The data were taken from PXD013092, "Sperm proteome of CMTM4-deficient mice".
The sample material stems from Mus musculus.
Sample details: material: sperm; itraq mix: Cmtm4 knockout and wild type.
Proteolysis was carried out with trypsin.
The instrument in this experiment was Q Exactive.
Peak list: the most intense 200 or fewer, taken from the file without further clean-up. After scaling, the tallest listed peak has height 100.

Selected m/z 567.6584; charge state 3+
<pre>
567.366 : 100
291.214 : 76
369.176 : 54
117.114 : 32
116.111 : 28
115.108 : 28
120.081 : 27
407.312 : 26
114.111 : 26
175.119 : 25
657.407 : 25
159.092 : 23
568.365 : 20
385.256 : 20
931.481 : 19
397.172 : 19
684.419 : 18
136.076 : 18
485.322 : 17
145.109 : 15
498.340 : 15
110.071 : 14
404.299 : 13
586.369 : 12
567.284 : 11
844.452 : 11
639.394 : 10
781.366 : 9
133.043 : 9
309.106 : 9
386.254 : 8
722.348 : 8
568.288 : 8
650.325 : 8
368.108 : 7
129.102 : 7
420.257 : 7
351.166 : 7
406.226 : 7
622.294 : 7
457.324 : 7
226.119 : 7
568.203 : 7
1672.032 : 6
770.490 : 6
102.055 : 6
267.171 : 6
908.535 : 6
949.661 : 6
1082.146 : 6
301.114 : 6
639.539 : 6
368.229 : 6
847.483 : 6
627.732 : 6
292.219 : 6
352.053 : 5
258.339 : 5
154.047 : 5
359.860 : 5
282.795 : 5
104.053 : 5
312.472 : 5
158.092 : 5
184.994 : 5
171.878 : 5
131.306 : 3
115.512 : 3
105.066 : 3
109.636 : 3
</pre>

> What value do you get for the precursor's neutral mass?
First m/z − 1.00728, then × 3: 1699.953 Da.

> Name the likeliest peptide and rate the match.
(itraq4)-LAGVTALSC(cam)WLPLR
Conf.: 99%
Runners-up: nothing close

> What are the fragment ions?
175.119 → y(1)
385.256 → y(3)
498.340 → y(4)
684.419 → y(5)
844.452 → y(6)
931.481 → y(7)
386.254 → b(3)
485.322 → b(4)
586.369 → b(5)
657.407 → b(6)
770.490 → b(7)
158.092 → y(1)-NH3
368.229 → y(3)-NH3
639.394 → b(6)-H2O
457.324 → a(4)
133.043 → Imm-C(cam)
159.092 → Imm-W
145.109 → tag ion
114.111 → reporter
115.108 → reporter
116.111 → reporter
117.114 → reporter

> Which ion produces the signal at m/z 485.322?
Peak m/z 485.322 -> b(4): the first 4 residues (LAGV), charge 1+.

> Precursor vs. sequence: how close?
From the calculated m/z, 567.6595, an error of -1.9 ppm follows.